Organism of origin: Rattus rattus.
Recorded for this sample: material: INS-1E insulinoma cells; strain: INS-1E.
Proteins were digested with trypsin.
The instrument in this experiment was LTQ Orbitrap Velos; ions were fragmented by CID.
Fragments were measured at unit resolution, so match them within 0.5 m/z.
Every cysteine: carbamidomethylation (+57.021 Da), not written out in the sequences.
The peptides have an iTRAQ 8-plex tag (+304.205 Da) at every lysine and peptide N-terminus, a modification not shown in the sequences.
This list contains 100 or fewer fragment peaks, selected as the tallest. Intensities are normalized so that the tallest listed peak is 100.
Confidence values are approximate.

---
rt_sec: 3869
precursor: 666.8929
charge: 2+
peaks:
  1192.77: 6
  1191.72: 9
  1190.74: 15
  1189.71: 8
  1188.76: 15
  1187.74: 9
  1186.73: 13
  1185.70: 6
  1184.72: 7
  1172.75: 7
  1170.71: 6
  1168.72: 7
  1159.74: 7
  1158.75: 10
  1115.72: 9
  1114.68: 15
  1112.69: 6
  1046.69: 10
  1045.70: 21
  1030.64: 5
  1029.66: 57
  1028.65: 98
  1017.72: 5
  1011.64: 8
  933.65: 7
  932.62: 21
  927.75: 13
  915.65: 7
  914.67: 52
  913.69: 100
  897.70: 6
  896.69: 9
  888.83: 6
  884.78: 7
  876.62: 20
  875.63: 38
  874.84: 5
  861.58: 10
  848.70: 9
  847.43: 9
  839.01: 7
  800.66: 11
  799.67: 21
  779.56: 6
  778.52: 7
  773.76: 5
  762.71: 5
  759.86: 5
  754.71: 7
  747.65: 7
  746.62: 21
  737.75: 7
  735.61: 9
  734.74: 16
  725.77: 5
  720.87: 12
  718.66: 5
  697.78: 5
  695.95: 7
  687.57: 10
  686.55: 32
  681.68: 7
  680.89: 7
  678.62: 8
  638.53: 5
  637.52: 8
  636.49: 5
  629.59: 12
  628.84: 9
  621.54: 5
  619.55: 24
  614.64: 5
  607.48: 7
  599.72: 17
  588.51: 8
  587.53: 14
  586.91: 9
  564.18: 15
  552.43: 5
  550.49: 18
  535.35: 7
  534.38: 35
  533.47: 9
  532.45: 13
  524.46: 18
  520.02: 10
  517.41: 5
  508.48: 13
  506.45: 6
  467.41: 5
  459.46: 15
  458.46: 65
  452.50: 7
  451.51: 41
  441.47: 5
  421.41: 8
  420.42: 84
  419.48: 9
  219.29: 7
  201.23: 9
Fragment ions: 458.46 = y4+ | 587.53 = y5+ | 686.55 = y6+ | 799.67 = y7+ | 913.69 = y8+ | 420.42 = b1+ | 534.38 = b2+ | 746.62 = b4+ | 875.63 = b5+ | 932.62 = b6+ | 1045.70 = b7+ | 1158.75 = b8+ | 441.47 = y4-NH3+ | 896.69 = y8-NH3+ | 517.41 = b2-NH3+ | 629.59 = b3-H2O+ | 1028.65 = b7-NH3+ | 506.45 = a2+ | 619.55 = a3+ | 1017.72 = a7+ | 421.41 = b1+ isotope | 459.46 = y4+ isotope | 535.35 = b2+ isotope | 687.57 = y6+ isotope | 747.65 = b4+ isotope | 800.66 = y7+ isotope | 876.62 = b5+ isotope | 897.70 = y8-NH3+ isotope | 914.67 = y8+ isotope | 933.65 = b6+ isotope | 1029.66 = b7-NH3+ isotope | 1046.69 = b7+ isotope | 1159.74 = b8+ isotope
What it could be:
1) DNIVEGIIR (99%)
PTMs: only the fixed ones; Elemental formula: C51[13C]7H101N16[15N]O18; Mass error: -0.2 ppm; Explained intensity: 58%; Backbone bonds with an ion: 8 of 8; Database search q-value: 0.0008; Order taken from the database: none